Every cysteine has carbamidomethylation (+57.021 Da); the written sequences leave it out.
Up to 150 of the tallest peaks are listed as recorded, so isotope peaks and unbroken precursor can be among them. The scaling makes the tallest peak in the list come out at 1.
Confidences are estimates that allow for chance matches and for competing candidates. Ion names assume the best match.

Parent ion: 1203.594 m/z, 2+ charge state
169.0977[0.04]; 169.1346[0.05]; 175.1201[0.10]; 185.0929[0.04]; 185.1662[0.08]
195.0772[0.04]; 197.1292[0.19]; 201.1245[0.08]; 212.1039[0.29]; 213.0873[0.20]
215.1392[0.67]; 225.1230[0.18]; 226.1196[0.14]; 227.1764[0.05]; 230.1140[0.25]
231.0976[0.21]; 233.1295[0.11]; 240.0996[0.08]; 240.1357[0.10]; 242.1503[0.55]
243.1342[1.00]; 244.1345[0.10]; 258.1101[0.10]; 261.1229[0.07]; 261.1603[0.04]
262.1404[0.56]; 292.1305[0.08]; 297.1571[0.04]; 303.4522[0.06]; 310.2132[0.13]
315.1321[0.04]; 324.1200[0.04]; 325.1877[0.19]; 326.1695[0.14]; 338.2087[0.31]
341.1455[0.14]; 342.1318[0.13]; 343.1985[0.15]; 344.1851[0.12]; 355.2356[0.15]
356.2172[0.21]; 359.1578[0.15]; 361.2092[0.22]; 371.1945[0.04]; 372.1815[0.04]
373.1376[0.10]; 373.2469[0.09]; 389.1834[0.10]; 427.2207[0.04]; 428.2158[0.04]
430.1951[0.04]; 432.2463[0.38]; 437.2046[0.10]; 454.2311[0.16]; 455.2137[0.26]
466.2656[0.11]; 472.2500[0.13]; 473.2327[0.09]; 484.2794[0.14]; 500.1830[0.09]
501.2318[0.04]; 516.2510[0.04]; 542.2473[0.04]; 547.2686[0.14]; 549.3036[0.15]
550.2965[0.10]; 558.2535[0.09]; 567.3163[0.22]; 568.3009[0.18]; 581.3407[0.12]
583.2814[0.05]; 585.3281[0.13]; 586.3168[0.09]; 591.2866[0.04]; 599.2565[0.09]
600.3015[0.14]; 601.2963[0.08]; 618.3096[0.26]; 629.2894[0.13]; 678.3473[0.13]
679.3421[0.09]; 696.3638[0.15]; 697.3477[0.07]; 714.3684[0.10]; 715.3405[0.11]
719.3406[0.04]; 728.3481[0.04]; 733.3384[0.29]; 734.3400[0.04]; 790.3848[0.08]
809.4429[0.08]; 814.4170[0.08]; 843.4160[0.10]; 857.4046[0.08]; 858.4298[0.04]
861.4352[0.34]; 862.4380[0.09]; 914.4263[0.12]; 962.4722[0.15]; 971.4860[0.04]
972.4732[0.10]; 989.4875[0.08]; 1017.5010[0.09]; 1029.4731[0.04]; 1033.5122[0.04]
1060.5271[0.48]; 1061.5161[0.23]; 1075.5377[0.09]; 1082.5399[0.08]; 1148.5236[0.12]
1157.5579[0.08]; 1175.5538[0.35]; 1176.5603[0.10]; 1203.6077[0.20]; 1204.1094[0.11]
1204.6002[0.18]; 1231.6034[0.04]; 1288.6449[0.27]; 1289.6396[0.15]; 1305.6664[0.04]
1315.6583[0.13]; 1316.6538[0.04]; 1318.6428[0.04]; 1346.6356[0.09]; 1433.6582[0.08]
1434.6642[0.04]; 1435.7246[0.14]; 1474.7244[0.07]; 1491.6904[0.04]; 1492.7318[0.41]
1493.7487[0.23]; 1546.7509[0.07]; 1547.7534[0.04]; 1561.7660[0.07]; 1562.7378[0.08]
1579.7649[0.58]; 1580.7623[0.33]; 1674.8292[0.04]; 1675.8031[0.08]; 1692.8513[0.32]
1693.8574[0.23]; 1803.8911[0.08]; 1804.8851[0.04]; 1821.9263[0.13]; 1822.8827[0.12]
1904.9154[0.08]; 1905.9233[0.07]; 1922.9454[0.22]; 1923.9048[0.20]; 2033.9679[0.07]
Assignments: 262.1404 is y2 | 361.2092 is y3 | 432.2463 is y4 | 547.2686 is y5 | 618.3096 is y6 | 733.3384 is y7 | 861.4352 is y8 | 989.4875 is y9 | 1060.5271 is y10 | 1175.5538 is y11 | 1288.6449 is y12 | 1435.7246 is y13 | 1492.7318 is y14 | 1579.7649 is y15 | 790.3848 is y15 2+ | 1692.8513 is y16 | 1922.9454 is y18 | 1082.5399 is y20 2+ | 243.1342 is b2 | 356.2172 is b3 | 484.2794 is b4 | 585.3281 is b5 | 714.3684 is b6 | 244.1345 is y2-H2O | 343.1985 is y3-H2O | 344.1851 is y3-NH3 | 600.3015 is y6-H2O | 843.4160 is y8-H2O | 971.4860 is y9-H2O | 972.4732 is y9-NH3 | 1157.5579 is y11-H2O | 1474.7244 is y14-H2O | 1561.7660 is y15-H2O | 1562.7378 is y15-NH3 | 1674.8292 is y16-H2O | 1675.8031 is y16-NH3 | 1803.8911 is y17-H2O | 1904.9154 is y18-H2O | 2033.9679 is y19-NH3 | 1017.5010 is y19-NH3 2+ | 225.1230 is b2-H2O | 338.2087 is b3-H2O | 466.2656 is b4-H2O | 567.3163 is b5-H2O | 568.3009 is b5-NH3 | 696.3638 is b6-H2O | 697.3477 is b6-NH3 | 809.4429 is b7-H2O | 215.1392 is a2 | 1203.6077 is precursor 2+ | 201.1245 is internal-LS | 212.1039 is internal-QT-H2O | 213.0873 is internal-TE-H2O | 227.1764 is internal-LL | 230.1140 is internal-QT | 231.0976 is internal-TE | 242.1503 is internal-LQ | 258.1101 is internal-ADA | 261.1603 is internal-FL | 292.1305 is internal-SGF | 315.1321 is internal-DAQ | 341.1455 is internal-QTE-H2O | 355.2356 is internal-LLQ | 359.1578 is internal-QTE | 373.1376 is internal-DADA | 428.2158 is internal-LDAQ | 430.1951 is internal-KDAD | 734.3400 is y7 M+1 | 862.4380 is y8 M+1 | 1176.5603 is y11 M+1 | 1204.1094 is precursor 2+ M+1 | 1289.6396 is y12 M+1 | 1580.7623 is y15 M+1 | 1693.8574 is y16 M+1 | 1804.8851 is y17-H2O M+1 | 1905.9233 is y18-H2O M+1
Candidates, best first:
1) ELLQTELSGFLDAQKDADAVDK (prob. 99%)
Molecular formula: C104H168N26O39 | Theoretical neutral mass: 2405.1962 Da | Bonds covered: 19 of 21 | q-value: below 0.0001 | Stretches of unproven order: E1-L2, D21-K22

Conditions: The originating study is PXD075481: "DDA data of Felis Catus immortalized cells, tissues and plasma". Sample source (organism): Felis catus. The sample: material: brain tissue; health: healthy. The peptides come from proteins digested with trypsin. Spectra were recorded on Q Exactive HF using HCD fragmentation.